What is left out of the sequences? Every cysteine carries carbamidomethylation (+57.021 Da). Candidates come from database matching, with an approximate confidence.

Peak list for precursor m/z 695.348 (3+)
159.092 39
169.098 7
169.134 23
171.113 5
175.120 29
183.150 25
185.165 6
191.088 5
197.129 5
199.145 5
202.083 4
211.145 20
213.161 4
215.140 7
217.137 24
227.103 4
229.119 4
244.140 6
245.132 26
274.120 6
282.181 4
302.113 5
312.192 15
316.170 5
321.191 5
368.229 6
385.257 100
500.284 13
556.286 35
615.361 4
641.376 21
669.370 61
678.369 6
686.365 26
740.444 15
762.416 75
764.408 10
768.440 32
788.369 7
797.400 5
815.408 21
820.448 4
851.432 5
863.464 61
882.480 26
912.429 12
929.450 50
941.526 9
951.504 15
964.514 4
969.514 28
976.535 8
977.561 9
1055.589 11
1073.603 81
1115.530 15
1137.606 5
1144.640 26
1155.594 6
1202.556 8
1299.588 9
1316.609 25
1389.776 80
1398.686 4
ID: SRPTNLVNSWNEWDPLR [99%]
Molecular formula: C92H138N28O28
Theoretical neutral mass: 2083.0235 Da
Matched intensity: 56%
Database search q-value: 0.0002
Protein match: Inosamine-phosphate amidinotransferase 1 (strB1, A0ABY3ZDF8)
Taxon: Streptomyces rimosus
Assigned peaks:
159.092 39 imm. W
169.098 7 ?
169.134 23 ?
171.113 5 ?
175.120 29 y1
183.150 25 int PL-CO
185.165 6 int LV-CO
191.088 5 ?
197.129 5 ?
199.145 5 ?
202.083 4 int NS
211.145 20 int PL
213.161 4 int LV
215.140 7 ?
217.137 24 ?
227.103 4 ?
229.119 4 ?
244.140 6 b2
245.132 26 ?
274.120 6 int SW
282.181 4 ?
302.113 5 int WD
312.192 15 ?
316.170 5 ?
321.191 5 ?
368.229 6 y3-NH3
385.257 100 y3
500.284 13 y4
556.286 35 b5
615.361 4 ?
641.376 21 a6
669.370 61 b6
678.369 6 ?
686.365 26 y5
740.444 15 a7
762.416 75 ?
764.408 10 ?
768.440 32 b7
788.369 7 ?
797.400 5 y6-H2O
815.408 21 y6
820.448 4 ?
851.432 5 ?
863.464 61 ?
882.480 26 b8
912.429 12 y7-NH3
929.450 50 y7
941.526 9 a9
951.504 15 b9-H2O
964.514 4 ?
969.514 28 b9
976.535 8 ?
977.561 9 ?
1055.589 11 ?
1073.603 81 ?
1115.530 15 y8
1137.606 5 ?
1144.640 26 ?
1155.594 6 b10
1202.556 8 y9
1299.588 9 y10-NH3
1316.609 25 y10
1389.776 80 ?
1398.686 4 b12

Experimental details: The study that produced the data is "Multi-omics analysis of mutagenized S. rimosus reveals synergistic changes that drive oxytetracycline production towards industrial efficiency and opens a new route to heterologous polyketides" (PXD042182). The sample was sourced from Streptomyces rimosus subsp. rimosus. The sample: material: cells. Digestion protease: trypsin. What were the spectra measured on? Q Exactive HF. Fragment m/z values are singly charged equivalents where a charge could be assigned, and as recorded otherwise.